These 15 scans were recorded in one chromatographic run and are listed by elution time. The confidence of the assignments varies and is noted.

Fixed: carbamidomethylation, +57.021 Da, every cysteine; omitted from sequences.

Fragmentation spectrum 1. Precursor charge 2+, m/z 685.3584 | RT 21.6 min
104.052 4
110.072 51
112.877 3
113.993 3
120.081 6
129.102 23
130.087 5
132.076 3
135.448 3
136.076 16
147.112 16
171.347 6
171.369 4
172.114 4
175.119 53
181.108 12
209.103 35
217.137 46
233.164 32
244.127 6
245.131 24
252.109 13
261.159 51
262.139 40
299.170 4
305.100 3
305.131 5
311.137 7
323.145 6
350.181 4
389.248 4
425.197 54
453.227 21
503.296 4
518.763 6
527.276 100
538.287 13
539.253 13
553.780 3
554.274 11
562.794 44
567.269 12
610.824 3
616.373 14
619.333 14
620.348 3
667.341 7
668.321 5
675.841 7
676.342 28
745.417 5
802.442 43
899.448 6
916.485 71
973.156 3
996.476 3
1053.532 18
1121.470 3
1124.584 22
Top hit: MLAHNGEINTLR picked at isotope +1 - very high, 99%
Chemical formula: C57H97N19O18S | Calculated monoisotopic mass: 1367.6980 Da | Backbone bonds with an ion: 10 of 11 | Organism: Psylliodes chrysocephalus
Matched peaks: 175.119 (y1), 389.248 (y3), 503.296 (y4), 616.373 (y5), 745.417 (y6), 802.442 (y7), 916.485 (y8), 1053.532 (y9), 527.276 (y9^2+), 1124.584 (y10), 562.794 (y10^2+), 619.333 (y11^2+), 245.131 (b2), 453.227 (b4), 567.269 (b5), 899.448 (y8-NH3), 518.763 (y9-NH3^2+), 553.780 (y10-H2O^2+), 554.274 (y10-NH3^2+), 610.824 (y11-NH3^2+), 425.197 (b8-NH3^2+), 217.137 (a2), 675.841 (precursor-H2O^2+), 676.342 (precursor-NH3^2+), 181.108 (int. AH-CO), 209.103 (int. AH), 252.109 (int. HN), 323.145 (int. AHN), 104.052 (Imm-M), 110.072 (Imm-H)

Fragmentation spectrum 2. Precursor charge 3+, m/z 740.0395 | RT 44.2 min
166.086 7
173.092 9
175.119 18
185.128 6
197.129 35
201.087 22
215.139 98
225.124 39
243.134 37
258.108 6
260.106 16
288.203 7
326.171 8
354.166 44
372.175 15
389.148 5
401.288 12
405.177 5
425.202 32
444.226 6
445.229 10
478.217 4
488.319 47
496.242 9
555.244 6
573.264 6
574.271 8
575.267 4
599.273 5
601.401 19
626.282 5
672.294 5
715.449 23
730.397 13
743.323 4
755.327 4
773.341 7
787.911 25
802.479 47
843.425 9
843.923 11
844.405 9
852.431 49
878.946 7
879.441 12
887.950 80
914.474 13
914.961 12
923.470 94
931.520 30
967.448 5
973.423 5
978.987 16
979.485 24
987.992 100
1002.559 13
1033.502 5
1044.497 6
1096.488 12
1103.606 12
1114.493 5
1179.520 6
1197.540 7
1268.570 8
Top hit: ELEAAEDRAETAESNLSLIR picked at isotope +1 - very high, 99%
Chemical formula: C91H153N27O37 | Calculated monoisotopic mass: 2216.0921 Da | Backbone bonds with an ion: 16 of 19 | Organism: Psylliodes chrysocephalus
Matched peaks: 175.119 (y1), 288.203 (y2), 401.288 (y3), 488.319 (y4), 601.401 (y5), 715.449 (y6), 802.479 (y7), 931.520 (y8), 1002.559 (y9), 1103.606 (y10), 730.397 (y13^2+), 787.911 (y14^2+), 852.431 (y15^2+), 887.950 (y16^2+), 923.470 (y17^2+), 987.992 (y18^2+), 243.134 (b2), 372.175 (b3), 1114.493 (b10), 843.425 (y15-H2O^2+), 843.923 (y15-NH3^2+), 878.946 (y16-H2O^2+), 879.441 (y16-NH3^2+), 914.961 (y17-NH3^2+), 978.987 (y18-H2O^2+), 979.485 (y18-NH3^2+), 225.124 (b2-H2O), 354.166 (b3-H2O), 425.202 (b4-H2O), 496.242 (b5-H2O), 967.448 (b9-H2O), 1096.488 (b10-H2O), 1197.540 (b11-H2O), 599.273 (b11-H2O^2+), 1268.570 (b12-H2O), 743.323 (b14-NH3^2+), 215.139 (a2), 173.092 (int. TA), 201.087 (int. EA)

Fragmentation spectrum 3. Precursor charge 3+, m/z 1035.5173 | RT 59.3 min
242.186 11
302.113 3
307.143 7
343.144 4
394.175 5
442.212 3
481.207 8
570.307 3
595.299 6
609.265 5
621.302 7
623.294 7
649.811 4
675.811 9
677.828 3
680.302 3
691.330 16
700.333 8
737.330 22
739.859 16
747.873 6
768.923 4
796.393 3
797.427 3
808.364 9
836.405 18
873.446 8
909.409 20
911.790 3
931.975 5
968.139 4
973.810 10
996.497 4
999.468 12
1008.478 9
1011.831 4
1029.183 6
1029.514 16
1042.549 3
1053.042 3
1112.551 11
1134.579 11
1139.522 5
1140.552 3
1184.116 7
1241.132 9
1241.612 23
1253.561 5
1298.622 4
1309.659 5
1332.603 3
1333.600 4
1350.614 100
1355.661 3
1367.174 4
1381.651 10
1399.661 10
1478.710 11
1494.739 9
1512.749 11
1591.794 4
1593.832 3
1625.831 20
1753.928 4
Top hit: ALWDHNVYLEGTLLKPNMVTAGAQSSCK picked at isotope +1 - very high, 99%
Chemical formula: C136H215N37O42S2 | Calculated monoisotopic mass: 3102.5267 Da | Backbone bonds with an ion: 25 of 27 | Organism: Psylliodes chrysocephalus
Matched peaks: 307.143 (y2), 394.175 (y3), 481.207 (y4), 609.265 (y5), 680.302 (y6), 808.364 (y8), 909.409 (y9), 1008.478 (y10), 1139.522 (y11), 1253.561 (y12), 1350.614 (y13), 675.811 (y13^2+), 1478.710 (y14), 739.859 (y14^2+), 1591.794 (y15), 796.393 (y15^2+), 931.975 (y18^2+), 996.497 (y19^2+), 1053.042 (y20^2+), 1134.579 (y21^2+), 1241.132 (y23^2+), 1309.659 (y24^2+), 1367.174 (y25^2+), 973.810 (y26^3+), 623.294 (b5), 737.330 (b6), 836.405 (b7), 999.468 (b8), 1112.551 (b9), 621.302 (b10^2+), 1298.622 (b11), 649.811 (b11^2+), 1399.661 (b12), 700.333 (b12^2+), 1512.749 (b13), 1625.831 (b14), 1753.928 (b15), 1184.116 (b21^2+), 1332.603 (y13-H2O), 1381.651 (b12-H2O), 691.330 (b12-H2O^2+), 1494.739 (b13-H2O), 747.873 (b13-H2O^2+), 595.299 (a5), 1029.183 (precursor-H2O^3+), 1029.514 (precursor-NH3^3+), 242.186 (int. LK), 302.113 (int. WD), 343.144 (int. PNM), 442.212 (int. PNMV), 1333.600 (y13-H2O isotope)

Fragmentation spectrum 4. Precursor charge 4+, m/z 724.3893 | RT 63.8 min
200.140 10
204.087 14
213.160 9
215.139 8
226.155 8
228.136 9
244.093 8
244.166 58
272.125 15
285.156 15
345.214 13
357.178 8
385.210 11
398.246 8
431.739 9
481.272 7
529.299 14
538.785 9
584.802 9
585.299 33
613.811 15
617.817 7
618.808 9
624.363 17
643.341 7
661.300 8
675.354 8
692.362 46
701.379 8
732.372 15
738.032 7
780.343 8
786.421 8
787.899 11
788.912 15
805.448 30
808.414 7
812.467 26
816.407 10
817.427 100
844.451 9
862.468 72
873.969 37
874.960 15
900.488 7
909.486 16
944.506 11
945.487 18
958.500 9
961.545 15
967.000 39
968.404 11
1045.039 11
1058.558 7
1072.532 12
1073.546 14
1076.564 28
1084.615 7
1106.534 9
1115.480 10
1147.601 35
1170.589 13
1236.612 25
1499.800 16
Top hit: KGTELYLGVDALGLNIYEKDDQLTPK picked at isotope +1 - very high, 99%
Chemical formula: C130H209N31O43 | Calculated monoisotopic mass: 2892.5121 Da | Backbone bonds with an ion: 18 of 25 | Organism: Psylliodes chrysocephalus
Matched peaks: 244.166 (y2), 345.214 (y3), 701.379 (y6), 816.407 (y7), 944.506 (y8), 1073.546 (y9), 1236.612 (y10), 618.808 (y10^2+), 675.354 (y11^2+), 732.372 (y12^2+), 788.912 (y13^2+), 817.427 (y14^2+), 873.969 (y15^2+), 909.486 (y16^2+), 967.000 (y17^2+), 1045.039 (y19^2+), 529.299 (b5), 692.362 (b6), 805.448 (b7), 862.468 (b8), 431.739 (b8^2+), 961.545 (b9), 481.272 (b9^2+), 1076.564 (b10), 538.785 (b10^2+), 1147.601 (b11), 226.155 (y2-H2O), 808.414 (y14-H2O^2+), 900.488 (y16-H2O^2+), 844.451 (b8-H2O), 1058.558 (b10-H2O), 200.140 (int. LN-CO), 215.139 (int. LT), 228.136 (int. LN), 244.093 (int. DQ), 272.125 (int. GVD), 285.156 (int. GLN), 357.178 (int. DQL), 385.210 (int. LGVD)

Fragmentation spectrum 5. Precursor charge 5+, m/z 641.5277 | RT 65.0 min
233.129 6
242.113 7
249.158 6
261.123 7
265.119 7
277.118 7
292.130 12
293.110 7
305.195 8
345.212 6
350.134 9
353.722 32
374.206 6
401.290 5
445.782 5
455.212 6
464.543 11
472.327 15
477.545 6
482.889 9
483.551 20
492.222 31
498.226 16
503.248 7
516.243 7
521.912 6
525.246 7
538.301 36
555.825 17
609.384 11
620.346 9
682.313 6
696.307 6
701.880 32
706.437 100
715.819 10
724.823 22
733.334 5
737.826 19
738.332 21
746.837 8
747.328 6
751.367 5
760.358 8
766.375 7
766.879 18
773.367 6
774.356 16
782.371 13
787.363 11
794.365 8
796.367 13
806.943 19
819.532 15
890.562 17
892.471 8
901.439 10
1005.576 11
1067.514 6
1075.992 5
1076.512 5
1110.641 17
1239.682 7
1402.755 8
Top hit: TTGIVLDSGDGVTHTVPIYEGYALPHAILR with a calcium ion in place of two protons (+37.947 Da) (unlocalised) - low, 40%
Matched peaks: 401.290 (y3), 472.327 (y4), 609.384 (y5), 305.195 (y5^2+), 706.437 (y6), 353.722 (y6^2+), 819.532 (y7), 890.562 (y8), 445.782 (y8^2+), 1110.641 (y10), 555.825 (y10^2+), 1239.682 (y11), 620.346 (y11^2+), 1402.755 (y12), 701.880 (y12^2+), 806.943 (y14^2+), 538.301 (y14^3+), 738.332 (b7), 696.307 (b14^2+), 746.837 (b15^2+), 796.367 (b16^2+), 901.439 (b18^2+), 1075.992 (b21^2+), 345.212 (y6-NH3^2+), 242.113 (b3-H2O), 737.826 (b15-H2O^2+), 787.363 (b16-H2O^2+), 292.130 (int. GYA), 350.134 (int. YEG), 374.206 (int. PIY), 503.248 (int. PIYE)

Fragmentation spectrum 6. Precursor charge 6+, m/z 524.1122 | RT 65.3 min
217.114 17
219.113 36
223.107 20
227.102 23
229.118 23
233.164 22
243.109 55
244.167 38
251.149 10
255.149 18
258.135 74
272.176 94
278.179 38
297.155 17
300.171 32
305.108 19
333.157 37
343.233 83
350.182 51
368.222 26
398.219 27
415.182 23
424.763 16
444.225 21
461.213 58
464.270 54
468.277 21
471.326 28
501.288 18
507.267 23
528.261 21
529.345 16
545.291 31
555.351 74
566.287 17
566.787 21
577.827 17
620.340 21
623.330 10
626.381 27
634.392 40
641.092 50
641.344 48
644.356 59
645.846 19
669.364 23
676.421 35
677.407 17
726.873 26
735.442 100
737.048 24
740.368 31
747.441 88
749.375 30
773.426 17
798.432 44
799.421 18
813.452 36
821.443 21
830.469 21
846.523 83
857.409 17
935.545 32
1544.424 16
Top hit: AFNQVEIKPEMIGHYLGEFSLTYKPVK picked at isotope +1 - high, 90%
Chemical formula: C147H224N34O40S | Calculated monoisotopic mass: 3137.6260 Da | Backbone bonds with an ion: 10 of 26 | Organism: Psylliodes chrysocephalus
Matched peaks: 343.233 (y3), 471.326 (y4), 634.392 (y5), 735.442 (y6), 368.222 (y6^2+), 424.763 (y7^2+), 935.545 (y8), 468.277 (y8^2+), 737.048 (y19^3+), 219.113 (b2), 333.157 (b3), 461.213 (b4)

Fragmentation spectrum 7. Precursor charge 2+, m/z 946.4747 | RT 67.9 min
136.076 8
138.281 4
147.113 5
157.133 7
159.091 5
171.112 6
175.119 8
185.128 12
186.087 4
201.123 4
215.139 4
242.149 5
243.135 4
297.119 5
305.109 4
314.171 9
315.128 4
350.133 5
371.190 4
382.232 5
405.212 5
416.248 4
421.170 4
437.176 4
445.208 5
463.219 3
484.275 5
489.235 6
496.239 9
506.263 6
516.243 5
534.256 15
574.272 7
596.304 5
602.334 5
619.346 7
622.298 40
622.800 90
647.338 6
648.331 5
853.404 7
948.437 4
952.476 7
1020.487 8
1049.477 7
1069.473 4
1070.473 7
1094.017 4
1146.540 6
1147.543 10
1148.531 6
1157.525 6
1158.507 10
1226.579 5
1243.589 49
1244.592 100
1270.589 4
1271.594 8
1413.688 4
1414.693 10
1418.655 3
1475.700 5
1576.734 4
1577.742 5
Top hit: ALEYGLPPTGGWGMGIDR picked at isotope +2 - high, 90%
Chemical formula: C85H128N22O25S | Calculated monoisotopic mass: 1888.9142 Da | Backbone bonds with an ion: 9 of 17 | Organism: Psylliodes chrysocephalus
Matched peaks: 175.119 (y1), 948.437 (y9), 1049.477 (y10), 1146.540 (y11), 1243.589 (y12), 622.298 (y12^2+), 1413.688 (y14), 853.404 (y16^2+), 185.128 (b2), 314.171 (b3), 534.256 (b5), 647.338 (b6), 516.243 (b5-H2O), 157.133 (a2), 506.263 (a5), 619.346 (a6), 350.133 (int. EYG), 463.219 (int. LEYG), 136.076 (Imm-Y), 159.091 (Imm-W), 622.800 (y12^2+ isotope), 1147.543 (y11 isotope), 1244.592 (y12 isotope), 1414.693 (y14 isotope)

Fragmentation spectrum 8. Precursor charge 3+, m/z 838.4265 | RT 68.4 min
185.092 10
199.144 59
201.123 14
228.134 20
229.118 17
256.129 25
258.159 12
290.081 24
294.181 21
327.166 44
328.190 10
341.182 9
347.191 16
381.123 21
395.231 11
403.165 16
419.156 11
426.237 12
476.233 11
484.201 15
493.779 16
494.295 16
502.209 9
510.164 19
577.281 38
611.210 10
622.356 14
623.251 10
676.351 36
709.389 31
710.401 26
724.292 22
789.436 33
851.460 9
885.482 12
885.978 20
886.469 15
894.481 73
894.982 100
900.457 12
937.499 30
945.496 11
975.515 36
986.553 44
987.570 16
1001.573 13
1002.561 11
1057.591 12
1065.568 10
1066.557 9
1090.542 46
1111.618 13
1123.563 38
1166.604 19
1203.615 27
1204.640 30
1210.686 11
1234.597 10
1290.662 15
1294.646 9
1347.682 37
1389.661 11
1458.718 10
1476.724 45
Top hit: GYCEITPPSIVQTQVEGGSTLFK picked at isotope +2 - high, 90%
Chemical formula: C111H175N27O37S | Calculated monoisotopic mass: 2510.2363 Da | Backbone bonds with an ion: 8 of 22 | Organism: Psylliodes chrysocephalus
Matched peaks: 294.181 (y2), 709.389 (y7), 937.499 (y9), 1166.604 (y11), 894.481 (y17^2+), 381.123 (b3), 510.164 (b4), 623.251 (b5), 724.292 (b6), 885.482 (y17-H2O^2+), 395.231 (int. PPSI), 403.165 (int. CEI), 494.295 (int. PPSIV), 622.356 (int. PPSIVQ), 885.978 (y17-H2O^2+ isotope), 894.982 (y17^2+ isotope)

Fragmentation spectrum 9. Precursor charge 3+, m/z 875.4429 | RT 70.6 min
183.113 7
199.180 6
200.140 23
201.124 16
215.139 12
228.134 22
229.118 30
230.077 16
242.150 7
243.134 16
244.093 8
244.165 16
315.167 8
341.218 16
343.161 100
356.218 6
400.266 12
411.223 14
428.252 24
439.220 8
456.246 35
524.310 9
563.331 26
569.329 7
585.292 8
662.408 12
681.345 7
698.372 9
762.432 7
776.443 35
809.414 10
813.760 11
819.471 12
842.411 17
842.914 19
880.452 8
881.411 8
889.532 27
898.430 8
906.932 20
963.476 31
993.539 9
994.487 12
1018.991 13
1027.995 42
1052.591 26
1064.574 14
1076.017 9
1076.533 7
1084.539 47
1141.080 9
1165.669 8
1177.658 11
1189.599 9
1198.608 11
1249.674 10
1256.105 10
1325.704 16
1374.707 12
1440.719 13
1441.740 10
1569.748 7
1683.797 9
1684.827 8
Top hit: IDNLLELENEDCLYLNVYRPK picked at isotope +1 - very high, 99%
Chemical formula: C116H183N29O38S | Calculated monoisotopic mass: 2622.3000 Da | Backbone bonds with an ion: 16 of 20 | Organism: Psylliodes chrysocephalus
Matched peaks: 244.165 (y2), 400.266 (y3), 563.331 (y4), 776.443 (y6), 889.532 (y7), 1052.591 (y8), 1165.669 (y9), 1325.704 (y10), 1440.719 (y11), 1683.797 (y13), 842.411 (y13^2+), 906.932 (y14^2+), 963.476 (y15^2+), 1027.995 (y16^2+), 1084.539 (y17^2+), 1141.080 (y18^2+), 229.118 (b2), 343.161 (b3), 456.246 (b4), 569.329 (b5), 698.372 (b6), 898.430 (y14-NH3^2+), 1018.991 (y16-H2O^2+), 1076.017 (y17-NH3^2+), 1189.599 (y19-NH3^2+), 439.220 (b4-NH3), 681.345 (b6-NH3), 201.124 (a2), 315.167 (a3), 428.252 (a4), 200.140 (int. NL-CO), 215.139 (int. LE-CO), 228.134 (int. NL), 230.077 (int. DN), 243.134 (int. LE), 244.093 (int. EN), 341.218 (int. NLL), 356.218 (int. LLE), 842.914 (y13^2+ isotope)

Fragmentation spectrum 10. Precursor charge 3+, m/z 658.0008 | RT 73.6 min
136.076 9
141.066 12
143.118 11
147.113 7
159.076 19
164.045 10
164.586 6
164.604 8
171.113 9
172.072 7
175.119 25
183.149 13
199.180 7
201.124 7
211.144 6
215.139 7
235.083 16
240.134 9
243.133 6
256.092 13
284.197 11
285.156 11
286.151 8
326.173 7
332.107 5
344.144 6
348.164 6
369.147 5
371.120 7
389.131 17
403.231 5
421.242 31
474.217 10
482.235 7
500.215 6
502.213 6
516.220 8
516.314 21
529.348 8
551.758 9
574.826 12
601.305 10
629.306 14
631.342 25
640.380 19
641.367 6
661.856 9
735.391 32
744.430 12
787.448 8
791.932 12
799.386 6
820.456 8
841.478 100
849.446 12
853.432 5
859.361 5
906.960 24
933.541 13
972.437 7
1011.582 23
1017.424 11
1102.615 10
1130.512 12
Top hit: GTDDIFSSHGIPLDLLDR picked at isotope +1 - very high, 99%
Chemical formula: C86H135N23O30 | Calculated monoisotopic mass: 1969.9745 Da | Backbone bonds with an ion: 14 of 17 | Organism: Psylliodes chrysocephalus
Matched peaks: 175.119 (y1), 403.231 (y3), 516.314 (y4), 631.342 (y5), 744.430 (y6), 841.478 (y7), 421.242 (y7^2+), 1011.582 (y9), 574.826 (y10^2+), 661.856 (y12^2+), 735.391 (y13^2+), 791.932 (y14^2+), 849.446 (y15^2+), 906.960 (y16^2+), 159.076 (b2), 389.131 (b4), 502.213 (b5), 1017.424 (b10), 1130.512 (b11), 141.066 (b2-H2O), 256.092 (b3-H2O), 371.120 (b4-H2O), 500.215 (b10-H2O^2+), 474.217 (a5), 143.118 (int. GI-CO), 171.113 (int. GI), 183.149 (int. IP-CO), 211.144 (int. IP), 326.173 (int. PLD), 332.107 (int. TDD), 344.144 (int. DDI)

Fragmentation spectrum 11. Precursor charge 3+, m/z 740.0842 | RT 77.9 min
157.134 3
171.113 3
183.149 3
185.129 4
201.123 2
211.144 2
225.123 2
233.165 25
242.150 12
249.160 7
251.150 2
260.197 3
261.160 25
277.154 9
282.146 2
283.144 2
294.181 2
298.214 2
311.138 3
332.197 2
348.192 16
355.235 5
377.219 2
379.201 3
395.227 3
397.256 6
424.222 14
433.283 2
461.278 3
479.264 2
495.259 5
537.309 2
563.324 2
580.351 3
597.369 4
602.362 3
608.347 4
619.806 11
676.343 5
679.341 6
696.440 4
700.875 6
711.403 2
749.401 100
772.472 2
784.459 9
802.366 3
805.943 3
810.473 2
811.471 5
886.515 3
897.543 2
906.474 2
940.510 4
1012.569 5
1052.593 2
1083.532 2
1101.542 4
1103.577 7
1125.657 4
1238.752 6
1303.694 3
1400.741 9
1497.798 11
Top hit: LFYLALPPSIYEDVTVHIK - high, 90%
Chemical formula: C108H164N22O28 | Calculated monoisotopic mass: 2217.2085 Da | Backbone bonds with an ion: 14 of 18 | Organism: Psylliodes chrysocephalus
Matched peaks: 260.197 (y2), 397.256 (y3), 597.369 (y5), 696.440 (y6), 811.471 (y7), 940.510 (y8), 1103.577 (y9), 1303.694 (y11), 1400.741 (y12), 700.875 (y12^2+), 1497.798 (y13), 749.401 (y13^2+), 805.943 (y14^2+), 261.160 (b2), 424.222 (b3), 537.309 (b4), 608.347 (b5), 580.351 (y5-NH3), 233.165 (a2), 157.134 (int. LA-CO), 183.149 (int. LP-CO), 185.129 (int. LA), 201.123 (int. SI), 211.144 (int. LP), 249.160 (int. YL-CO), 251.150 (int. HI), 277.154 (int. YL), 282.146 (int. PPS), 283.144 (int. FY-CO), 298.214 (int. LAL), 311.138 (int. FY), 348.192 (int. YLA), 395.227 (int. LPPS), 461.278 (int. YLAL), 495.259 (int. FYLA)

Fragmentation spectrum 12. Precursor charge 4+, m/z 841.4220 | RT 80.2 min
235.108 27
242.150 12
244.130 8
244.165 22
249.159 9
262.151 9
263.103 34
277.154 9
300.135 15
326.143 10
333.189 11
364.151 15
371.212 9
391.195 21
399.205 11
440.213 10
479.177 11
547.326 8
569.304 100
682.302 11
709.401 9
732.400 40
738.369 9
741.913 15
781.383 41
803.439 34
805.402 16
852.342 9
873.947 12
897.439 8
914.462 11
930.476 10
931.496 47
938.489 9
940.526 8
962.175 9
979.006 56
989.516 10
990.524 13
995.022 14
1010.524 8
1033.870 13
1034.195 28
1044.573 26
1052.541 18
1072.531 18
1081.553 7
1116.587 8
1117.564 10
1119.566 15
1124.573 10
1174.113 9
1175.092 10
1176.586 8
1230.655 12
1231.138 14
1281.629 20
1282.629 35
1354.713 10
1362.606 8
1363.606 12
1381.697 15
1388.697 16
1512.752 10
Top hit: FDTDFYILDKFPLAVRPFYTMPDPNNPK picked at isotope +1 - very high, 99%
Chemical formula: C160H229N35O43S | Calculated monoisotopic mass: 3360.6529 Da | Backbone bonds with an ion: 14 of 27 | Organism: Psylliodes chrysocephalus
Matched peaks: 244.165 (y2), 569.304 (y5), 781.383 (y7), 391.195 (y7^2+), 930.476 (y16^2+), 979.006 (y17^2+), 1052.541 (y18^2+), 1116.587 (y19^2+), 1174.113 (y20^2+), 1230.655 (y21^2+), 1033.870 (y26^3+), 263.103 (b2), 364.151 (b3), 479.177 (b4), 1175.092 (b19^2+), 1072.531 (b27^3+), 1282.629 (b21-NH3^2+), 235.108 (a2), 244.130 (int. DK), 249.159 (int. YI-CO), 277.154 (int. YI), 1034.195 (y26^3+ isotope)

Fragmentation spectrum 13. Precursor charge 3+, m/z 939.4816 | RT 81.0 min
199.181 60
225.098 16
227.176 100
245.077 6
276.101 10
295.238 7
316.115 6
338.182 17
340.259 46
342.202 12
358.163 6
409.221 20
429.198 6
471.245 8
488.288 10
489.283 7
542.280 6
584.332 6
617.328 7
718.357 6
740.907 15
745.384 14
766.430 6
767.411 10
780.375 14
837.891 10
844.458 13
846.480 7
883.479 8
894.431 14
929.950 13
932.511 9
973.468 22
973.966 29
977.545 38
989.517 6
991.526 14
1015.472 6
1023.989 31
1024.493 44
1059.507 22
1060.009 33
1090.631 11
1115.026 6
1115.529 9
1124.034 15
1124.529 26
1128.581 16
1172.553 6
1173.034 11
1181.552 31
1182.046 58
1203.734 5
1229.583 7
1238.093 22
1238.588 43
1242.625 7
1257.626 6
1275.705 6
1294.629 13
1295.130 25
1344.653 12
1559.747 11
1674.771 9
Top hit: ILLLDEATSALDSQSEHFVQEALER picked at isotope +2 - very high, 99%
Chemical formula: C122H196N32O44 | Calculated monoisotopic mass: 2813.4083 Da | Backbone bonds with an ion: 19 of 24 | Organism: Psylliodes chrysocephalus
Matched peaks: 488.288 (y4), 617.328 (y5), 745.384 (y6), 844.458 (y7), 991.526 (y8), 1128.581 (y9), 1257.626 (y10), 1344.653 (y11), 1559.747 (y13), 780.375 (y13^2+), 1674.771 (y14), 837.891 (y14^2+), 894.431 (y15^2+), 929.950 (y16^2+), 973.468 (y17^2+), 1023.989 (y18^2+), 1059.507 (y19^2+), 1124.034 (y20^2+), 1181.552 (y21^2+), 1238.093 (y22^2+), 1294.629 (y23^2+), 227.176 (b2), 340.259 (b3), 1015.472 (y18-NH3^2+), 1115.026 (y20-H2O^2+), 1115.529 (y20-NH3^2+), 1172.553 (y21-H2O^2+), 1173.034 (y21-NH3^2+), 1229.583 (y22-NH3^2+), 199.181 (a2), 245.077 (int. DE), 316.115 (int. DEA), 342.202 (int. LLD), 358.163 (int. LDE), 429.198 (int. LDEA), 471.245 (int. LLDE), 973.966 (y17^2+ isotope), 1024.493 (y18^2+ isotope), 1060.009 (y19^2+ isotope), 1124.529 (y20^2+ isotope), 1182.046 (y21^2+ isotope), 1238.588 (y22^2+ isotope), 1295.130 (y23^2+ isotope)

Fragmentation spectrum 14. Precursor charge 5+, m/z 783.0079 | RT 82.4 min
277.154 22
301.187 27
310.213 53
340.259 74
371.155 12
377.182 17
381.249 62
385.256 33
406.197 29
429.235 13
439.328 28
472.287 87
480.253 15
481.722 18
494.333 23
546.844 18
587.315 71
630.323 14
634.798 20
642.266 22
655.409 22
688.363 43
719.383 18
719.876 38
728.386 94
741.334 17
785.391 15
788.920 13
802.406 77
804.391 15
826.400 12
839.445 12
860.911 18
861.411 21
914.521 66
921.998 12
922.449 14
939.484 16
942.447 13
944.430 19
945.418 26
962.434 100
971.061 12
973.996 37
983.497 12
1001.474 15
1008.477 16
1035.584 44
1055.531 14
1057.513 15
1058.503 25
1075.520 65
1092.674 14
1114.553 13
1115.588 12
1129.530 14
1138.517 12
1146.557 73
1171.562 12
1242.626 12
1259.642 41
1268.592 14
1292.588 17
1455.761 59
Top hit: LLIVTDPSFDHQPITEASYVNIPVIALCNTDSPLR picked at isotope +2 - moderate, 80% / LLIVTDPSFDHQPITEASYVN(+0.98)IPVIALCNTDSPLR picked at isotope +1 - very low, 10%
Deamidation and a 13C precursor both add about 1 Da.
Organism: Psylliodes chrysocephalus
Matched peaks, assuming the first: 385.256 (y3), 472.287 (y4), 587.315 (y5), 688.363 (y6), 802.406 (y7), 962.434 (y8), 481.722 (y8^2+), 1075.520 (y9), 1146.557 (y10), 1259.642 (y11), 630.323 (y11^2+), 1455.761 (y13), 728.386 (y13^2+), 340.259 (b3), 439.328 (b4), 655.409 (b6), 788.920 (b14^2+), 839.445 (b15^2+), 939.484 (b17^2+), 944.430 (y8-H2O), 945.418 (y8-NH3), 1057.513 (y9-H2O), 1129.530 (y10-NH3), 719.383 (y13-H2O^2+), 719.876 (y13-NH3^2+), 973.996 (b18-H2O^2+), 1055.531 (b19-H2O^2+), 310.213 (int. IPV), 377.182 (int. YVN), 381.249 (int. PVIA), 429.235 (int. IVTD), 494.333 (int. PVIAL)

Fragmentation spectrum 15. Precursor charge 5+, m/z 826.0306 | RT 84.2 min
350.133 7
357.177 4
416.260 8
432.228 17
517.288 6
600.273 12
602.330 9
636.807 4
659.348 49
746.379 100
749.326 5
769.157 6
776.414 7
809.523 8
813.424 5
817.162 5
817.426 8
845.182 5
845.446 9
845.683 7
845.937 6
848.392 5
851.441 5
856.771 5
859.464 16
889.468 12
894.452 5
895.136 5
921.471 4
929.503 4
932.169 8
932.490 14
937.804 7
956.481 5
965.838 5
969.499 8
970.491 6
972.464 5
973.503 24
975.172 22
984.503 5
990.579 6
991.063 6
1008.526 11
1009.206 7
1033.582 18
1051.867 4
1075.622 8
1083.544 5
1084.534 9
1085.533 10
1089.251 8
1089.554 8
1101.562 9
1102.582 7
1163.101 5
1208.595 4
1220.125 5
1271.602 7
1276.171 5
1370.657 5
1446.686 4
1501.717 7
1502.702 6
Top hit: DAYIHPQFIADVMKPLKIEDIIDQEVQNLSGGELQR picked at isotope +3 - high, 95%
Chemical formula: C183H292N48O58S | Calculated monoisotopic mass: 4122.1096 Da | Backbone bonds with an ion: 20 of 35 | Organism: Psylliodes chrysocephalus
Matched peaks: 416.260 (y3), 602.330 (y5), 659.348 (y6), 746.379 (y7), 859.464 (y8), 973.503 (y9), 1101.562 (y10), 350.133 (b3), 600.273 (b5), 972.464 (b8), 1085.533 (b9), 1271.602 (b11), 1370.657 (b12), 1501.717 (b13), 1163.101 (b20^2+), 813.424 (b21^3+), 1276.171 (b22^2+), 889.468 (b23^3+), 932.169 (b24^3+), 975.172 (b25^3+), 956.481 (y9-NH3), 1083.544 (y10-H2O), 1084.534 (y10-NH3), 357.177 (int. IDQ)

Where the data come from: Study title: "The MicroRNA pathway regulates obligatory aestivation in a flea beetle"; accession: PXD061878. Sampled organism(s): Psylliodes chrysocephalus. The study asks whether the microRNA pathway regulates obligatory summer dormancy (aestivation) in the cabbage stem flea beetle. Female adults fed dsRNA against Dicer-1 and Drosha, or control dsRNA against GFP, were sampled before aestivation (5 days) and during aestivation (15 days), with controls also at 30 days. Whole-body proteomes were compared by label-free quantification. Sample conditions: material: whole body, adult females (pool of 4). Proteolysis was carried out with trypsin. Fragmentation was carried out by HCD, with Q Exactive as the instrument.